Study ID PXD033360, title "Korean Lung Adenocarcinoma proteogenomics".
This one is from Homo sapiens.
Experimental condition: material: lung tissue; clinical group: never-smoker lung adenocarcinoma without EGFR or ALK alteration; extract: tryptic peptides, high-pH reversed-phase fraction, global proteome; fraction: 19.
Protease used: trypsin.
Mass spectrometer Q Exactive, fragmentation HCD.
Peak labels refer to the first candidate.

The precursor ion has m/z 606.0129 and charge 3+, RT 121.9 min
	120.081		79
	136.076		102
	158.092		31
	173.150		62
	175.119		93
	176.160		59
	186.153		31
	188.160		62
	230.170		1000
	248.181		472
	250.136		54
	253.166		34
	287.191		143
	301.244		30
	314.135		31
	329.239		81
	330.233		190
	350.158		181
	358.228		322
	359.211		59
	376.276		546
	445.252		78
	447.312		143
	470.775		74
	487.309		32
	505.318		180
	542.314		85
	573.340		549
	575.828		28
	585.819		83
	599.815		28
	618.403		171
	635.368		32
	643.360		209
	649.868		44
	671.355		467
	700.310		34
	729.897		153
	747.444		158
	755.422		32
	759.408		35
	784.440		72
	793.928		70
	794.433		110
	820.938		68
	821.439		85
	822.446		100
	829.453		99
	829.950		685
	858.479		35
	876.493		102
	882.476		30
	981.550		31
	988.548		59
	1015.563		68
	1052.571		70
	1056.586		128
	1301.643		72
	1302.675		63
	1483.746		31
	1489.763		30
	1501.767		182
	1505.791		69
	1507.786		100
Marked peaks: 376.276 -> y1 +K[TMT6plex] | 505.318 -> y2 +E | 253.166 -> y2²⁺ | 618.403 -> y3 +L | 747.444 -> y4 +E | 876.493 -> y5 +E | 573.340 -> y7²⁺ +IR | 729.897 -> y10²⁺ +PSE | 287.191 -> b1 +[TMT6plex]-G | 358.228 -> b2 +A | 542.314 -> b4 +PS | 671.355 -> b5 +E | 784.440 -> b6 +I | 470.775 -> b7²⁺ +R | 599.815 -> b9²⁺ +EE | 487.309 -> y2-H2O | 858.479 -> y5-H2O | 1015.563 -> y6-NH3 | 330.233 -> a2 | 643.360 -> a5 | 314.135 -> internal-PSE | 230.170 -> whole tag
Candidates:
1. [TMT6plex]-GAPSEIREELEK[TMT6plex]: 99%
Modified residues: a TMT 6/10/11-plex tag on the N-terminus and a TMT 6/10/11-plex tag on K12 | Formula: C73[13C]8H136N18[15N]2O26 | Calculated monoisotopic mass: 1815.0144 Da | Intensity explained: 54% | Cleavages seen: 10 of 11 | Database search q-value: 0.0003 | Taxon: Homo sapiens | Neutral mass: 1815.017 Da